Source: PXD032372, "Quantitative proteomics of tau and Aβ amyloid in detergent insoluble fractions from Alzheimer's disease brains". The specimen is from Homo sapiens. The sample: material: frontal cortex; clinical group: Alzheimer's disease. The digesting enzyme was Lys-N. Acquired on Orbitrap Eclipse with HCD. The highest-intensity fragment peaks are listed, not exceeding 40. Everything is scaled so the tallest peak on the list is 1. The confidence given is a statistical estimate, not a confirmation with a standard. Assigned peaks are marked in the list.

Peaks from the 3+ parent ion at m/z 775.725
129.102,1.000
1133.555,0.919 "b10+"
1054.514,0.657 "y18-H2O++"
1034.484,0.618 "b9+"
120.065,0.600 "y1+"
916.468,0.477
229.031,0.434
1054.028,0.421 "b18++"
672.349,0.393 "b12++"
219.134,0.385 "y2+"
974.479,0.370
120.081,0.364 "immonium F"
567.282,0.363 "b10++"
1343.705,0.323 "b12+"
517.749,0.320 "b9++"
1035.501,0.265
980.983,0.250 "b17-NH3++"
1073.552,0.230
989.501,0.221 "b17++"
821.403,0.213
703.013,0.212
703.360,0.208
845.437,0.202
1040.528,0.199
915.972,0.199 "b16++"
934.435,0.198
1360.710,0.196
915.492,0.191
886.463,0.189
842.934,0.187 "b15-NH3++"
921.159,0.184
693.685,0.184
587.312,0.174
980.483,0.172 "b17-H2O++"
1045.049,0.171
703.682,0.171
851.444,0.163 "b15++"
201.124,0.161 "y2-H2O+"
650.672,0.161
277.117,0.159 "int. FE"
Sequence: KAAFERESDVPLKTEEFEVT, probability 0.90
Chemical formula: C103H161N25O36
Protein match: Myeloid-derived growth factor (MYDGF, Q969H8)
Measured neutral mass: 2324.153 Da